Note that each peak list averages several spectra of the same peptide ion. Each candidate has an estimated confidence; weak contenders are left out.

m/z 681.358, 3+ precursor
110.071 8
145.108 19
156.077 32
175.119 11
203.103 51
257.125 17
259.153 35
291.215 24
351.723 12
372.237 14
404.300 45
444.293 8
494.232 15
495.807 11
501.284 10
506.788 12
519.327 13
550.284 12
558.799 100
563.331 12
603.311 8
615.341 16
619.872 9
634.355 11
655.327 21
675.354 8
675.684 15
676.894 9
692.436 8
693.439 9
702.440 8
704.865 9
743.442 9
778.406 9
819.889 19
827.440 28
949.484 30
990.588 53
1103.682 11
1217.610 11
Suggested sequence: (+144.10)-NVEFK(+144.10)C(+57.02)ENVDDLK(+144.10)
Confidence: 99%
Modifications: an iTRAQ 4-plex tag on the N-terminus, an iTRAQ 4-plex tag on K5, carbamidomethylation on C6 and an iTRAQ 4-plex tag on K13; Chemical formula: C80[13C]9H144N21[15N]3O28S; Monoisotopic mass: 2041.0516 Da; Share of listed intensity explained: 28%; Cleavages seen: 7 of 12; Residues whose order the peaks leave open: V2-E3, F4-N8
Fragment matches:
  145.11 whole tag
  259.15 b1
  291.22 y1
  404.30 y2
  519.33 y3
  655.33 b8(2+)
  675.35 precursor-18(3+)
  675.68 precursor-17(3+)
  704.87 b9(2+)
  778.41 y10(2+)
  819.89 b11(2+)

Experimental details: The sample material stems from Plasmodium falciparum. Fragmented using HCD.